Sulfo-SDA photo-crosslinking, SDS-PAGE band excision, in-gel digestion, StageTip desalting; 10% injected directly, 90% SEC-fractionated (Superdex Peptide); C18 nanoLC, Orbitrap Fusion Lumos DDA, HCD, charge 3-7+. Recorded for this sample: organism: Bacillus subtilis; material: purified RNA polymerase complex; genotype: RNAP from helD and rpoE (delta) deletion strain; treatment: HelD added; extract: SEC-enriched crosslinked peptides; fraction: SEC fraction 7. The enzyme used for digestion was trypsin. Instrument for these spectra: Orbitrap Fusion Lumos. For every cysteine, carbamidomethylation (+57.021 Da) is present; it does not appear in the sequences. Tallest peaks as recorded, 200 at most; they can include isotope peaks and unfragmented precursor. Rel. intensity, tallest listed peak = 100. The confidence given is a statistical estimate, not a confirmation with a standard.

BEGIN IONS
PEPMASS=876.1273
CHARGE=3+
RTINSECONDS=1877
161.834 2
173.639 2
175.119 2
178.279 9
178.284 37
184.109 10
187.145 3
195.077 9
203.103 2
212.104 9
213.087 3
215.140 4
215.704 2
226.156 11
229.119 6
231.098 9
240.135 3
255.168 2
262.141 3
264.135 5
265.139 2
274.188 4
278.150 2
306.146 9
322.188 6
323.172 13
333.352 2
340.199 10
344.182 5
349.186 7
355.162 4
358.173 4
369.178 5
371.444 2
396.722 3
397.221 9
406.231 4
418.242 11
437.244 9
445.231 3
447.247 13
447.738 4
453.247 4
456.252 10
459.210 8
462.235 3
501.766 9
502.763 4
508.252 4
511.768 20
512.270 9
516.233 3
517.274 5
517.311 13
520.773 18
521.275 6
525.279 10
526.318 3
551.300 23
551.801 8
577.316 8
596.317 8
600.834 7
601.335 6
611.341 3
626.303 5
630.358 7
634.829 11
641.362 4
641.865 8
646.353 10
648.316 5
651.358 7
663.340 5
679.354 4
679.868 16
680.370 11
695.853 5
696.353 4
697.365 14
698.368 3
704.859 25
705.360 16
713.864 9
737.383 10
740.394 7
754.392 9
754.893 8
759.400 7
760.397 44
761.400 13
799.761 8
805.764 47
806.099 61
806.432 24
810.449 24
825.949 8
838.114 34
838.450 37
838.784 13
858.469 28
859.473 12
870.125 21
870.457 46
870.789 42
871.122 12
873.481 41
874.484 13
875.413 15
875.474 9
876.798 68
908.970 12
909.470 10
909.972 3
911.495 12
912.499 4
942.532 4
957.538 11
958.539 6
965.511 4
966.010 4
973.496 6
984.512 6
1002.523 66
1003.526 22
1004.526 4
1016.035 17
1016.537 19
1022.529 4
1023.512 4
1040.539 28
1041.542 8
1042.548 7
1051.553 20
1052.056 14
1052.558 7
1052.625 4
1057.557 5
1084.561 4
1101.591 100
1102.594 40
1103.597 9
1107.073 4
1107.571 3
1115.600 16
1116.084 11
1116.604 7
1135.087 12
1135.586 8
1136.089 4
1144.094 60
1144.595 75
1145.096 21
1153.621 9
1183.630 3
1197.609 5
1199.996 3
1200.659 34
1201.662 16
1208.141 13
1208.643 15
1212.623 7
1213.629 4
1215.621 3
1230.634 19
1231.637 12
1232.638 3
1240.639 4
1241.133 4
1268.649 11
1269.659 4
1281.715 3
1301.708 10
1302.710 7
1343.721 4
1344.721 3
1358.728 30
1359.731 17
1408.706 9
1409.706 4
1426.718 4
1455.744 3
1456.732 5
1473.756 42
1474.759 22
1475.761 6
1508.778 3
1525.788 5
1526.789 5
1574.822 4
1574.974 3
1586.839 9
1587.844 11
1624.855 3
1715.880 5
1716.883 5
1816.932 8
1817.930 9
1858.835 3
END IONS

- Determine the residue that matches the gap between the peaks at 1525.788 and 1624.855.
  Gap: 99.067 | Match: valine (V) | Residue mass: 99.068

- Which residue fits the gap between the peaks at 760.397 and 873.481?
  They sit 113.084 apart, and that matches leucine or isoleucine (L/I) (residue mass 113.084).

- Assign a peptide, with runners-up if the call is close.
  1. NPKGQATITEIDGTVVEINEVRDK: 99%

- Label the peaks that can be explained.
  262.141,y_2+
418.242,y_3+
517.311,y_4+
646.353,y_5+
760.397,y_6+
873.481,y_7+
437.244,y_7++
1002.523,y_8+
501.766,y_8++
1101.591,y_9+
551.300,y_9++
1200.659,y_10+
600.834,y_10++
1301.708,y_11+
651.358,y_11++
1358.728,y_12+
679.868,y_12++
1473.756,y_13+
737.383,y_13++
1586.839,y_14+
1715.880,y_15+
1816.932,y_16+
908.970,y_16++
965.511,y_17++
1016.035,y_18++
1051.553,y_19++
1144.094,y_21++
1208.141,y_22++
805.764,y_22+++
838.114,y_23+++
212.104,b_2+
340.199,b_3+
397.221,b_4+
525.279,b_5+
596.317,b_6+
697.365,b_7+
349.186,b_7++
810.449,b_8+
911.495,b_9+
456.252,b_9++
1040.539,b_10+
520.773,b_10++
1153.621,b_11+
577.316,b_11++
1268.649,b_12+
634.829,b_12++
663.340,b_13++
1426.718,b_14+
713.864,b_14++
1525.788,b_15+
1624.855,b_16+
1240.639,b_23++
984.512,y_8-H2O+
1084.561,y_9-NH3+
1183.630,y_10-NH3+
1455.744,y_13-H2O+
1456.732,y_13-NH3+
1107.073,y_20-NH3++
1135.087,y_21-H2O++
195.077,b_2-NH3+
322.188,b_3-H2O+
323.172,b_3-NH3+
508.252,b_5-NH3+
679.354,b_7-H2O+
396.722,b_8-H2O++
447.247,b_9-H2O++
447.738,b_9-NH3++
1022.529,b_10-H2O+
1023.512,b_10-NH3+
511.768,b_10-H2O++
1408.706,b_14-H2O+
704.859,b_14-H2O++
754.392,b_15-H2O++
184.109,a_2+
870.125,p-H2O+++
870.457,p-NH3+++
187.145,int. TI-CO
203.103,int. TE-CO
213.087,int. TE-H2O
215.140,int. TI
226.156,int. PK
229.119,int. ID
231.098,int. TE
344.182,int. ITE
358.173,int. GQAT
445.231,int. TITE
459.210,int. TEID
512.270,b_10-H2O++ 13C
521.275,b_10++ 13C
551.801,y_9++ 13C
601.335,y_10++ 13C
680.370,y_12++ 13C
698.368,b_7+ 13C
705.360,b_14-H2O++ 13C
754.893,b_15-H2O++ 13C
761.400,y_6+ 13C
806.099,y_22+++ 13C
806.432,y_22+++ 13C2
838.450,y_23+++ 13C
838.784,y_23+++ 13C2
870.789,p-NH3+++ 13C
871.122,p-NH3+++ 13C2
874.484,y_7+ 13C
909.470,y_16++ 13C
909.972,y_16++ 13C2
912.499,b_9+ 13C
966.010,y_17++ 13C
1003.526,y_8+ 13C
1004.526,y_8+ 13C2
1016.537,y_18++ 13C
1041.542,b_10+ 13C
1042.548,b_10+ 13C2
1052.056,y_19++ 13C
1052.558,y_19++ 13C2
1102.594,y_9+ 13C
1103.597,y_9+ 13C2
1107.571,y_20-NH3++ 13C
1135.586,y_21-H2O++ 13C
1136.089,y_21-H2O++ 13C2
1144.595,y_21++ 13C
1145.096,y_21++ 13C2
1201.662,y_10+ 13C
1208.643,y_22++ 13C
1241.133,b_23++ 13C
1269.659,b_12+ 13C
1302.710,y_11+ 13C
1359.731,y_12+ 13C
1409.706,b_14-H2O+ 13C
1474.759,y_13+ 13C
1475.761,y_13+ 13C2
1526.789,b_15+ 13C
1587.844,y_14+ 13C
1716.883,y_15+ 13C
1817.930,y_16+ 13C